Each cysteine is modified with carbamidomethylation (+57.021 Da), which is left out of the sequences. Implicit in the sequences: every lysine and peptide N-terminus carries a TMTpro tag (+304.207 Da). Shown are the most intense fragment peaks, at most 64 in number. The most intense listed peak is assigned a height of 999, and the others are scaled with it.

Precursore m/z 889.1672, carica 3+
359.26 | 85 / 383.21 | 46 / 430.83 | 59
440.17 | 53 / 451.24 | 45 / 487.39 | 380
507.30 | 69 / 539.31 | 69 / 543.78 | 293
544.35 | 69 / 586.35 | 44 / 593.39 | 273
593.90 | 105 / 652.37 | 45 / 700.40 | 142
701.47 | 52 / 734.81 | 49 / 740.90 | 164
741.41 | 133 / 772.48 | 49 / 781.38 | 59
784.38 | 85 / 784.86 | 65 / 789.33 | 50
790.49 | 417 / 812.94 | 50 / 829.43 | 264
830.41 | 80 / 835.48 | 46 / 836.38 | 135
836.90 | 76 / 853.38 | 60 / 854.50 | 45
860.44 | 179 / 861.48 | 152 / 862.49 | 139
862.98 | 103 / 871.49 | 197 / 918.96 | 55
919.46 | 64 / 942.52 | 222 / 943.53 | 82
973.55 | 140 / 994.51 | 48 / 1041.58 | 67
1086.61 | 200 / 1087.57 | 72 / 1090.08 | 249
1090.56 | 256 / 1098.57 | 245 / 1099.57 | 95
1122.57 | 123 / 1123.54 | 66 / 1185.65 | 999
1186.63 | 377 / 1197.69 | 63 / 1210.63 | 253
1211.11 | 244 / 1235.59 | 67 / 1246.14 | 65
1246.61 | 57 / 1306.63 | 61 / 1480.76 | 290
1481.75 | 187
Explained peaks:
ion	m/z
y3	359.26
a1	440.17
y4	487.39
b7(2+)	543.78
y5	586.35
b8(2+)	593.39
y6	700.40
y6 iso1	701.47
b11(2+)	734.81
y14(2+)	740.90
y15-H2O(2+)	781.38
b12(2+)	784.38
b4	789.33
y15(2+)	790.49
b13(2+)	812.94
y7	829.43
y7 iso1	830.41
b5	860.44
b15(2+)	918.96
y8	942.52
y8 iso1	943.53
b6	973.55
y9	1041.58
b7	1086.61
b7 iso1	1087.57
b18(2+)	1090.08
y10	1098.57
b8	1185.65
b8 iso1	1186.63
y11	1197.69
b20(2+)	1210.63
b21(2+)	1246.14
y14	1480.76
y14 iso1	1481.75
Best candidate: YYSAAILVPDAVGVLENVQIAR (almost certain, 99%)
Modifications: only the fixed ones
Chemical formula: C116[13C]7H198N28[15N]2O35
Precursor mass error: -0.5 ppm
Intensity explained: 69%
Cleavages seen: 16 of 21
Cleavage: one end was not made by the enzyme

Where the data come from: Source organism: Streptomyces formicae. Sample details: material: whole-cell biomass; medium: SFM agar; time: 5 days growth. Digestion enzyme: trypsin. The instrument in this experiment was Orbitrap Eclipse; ions were fragmented by CID. Expect fragment mass errors of up to 0.5 m/z.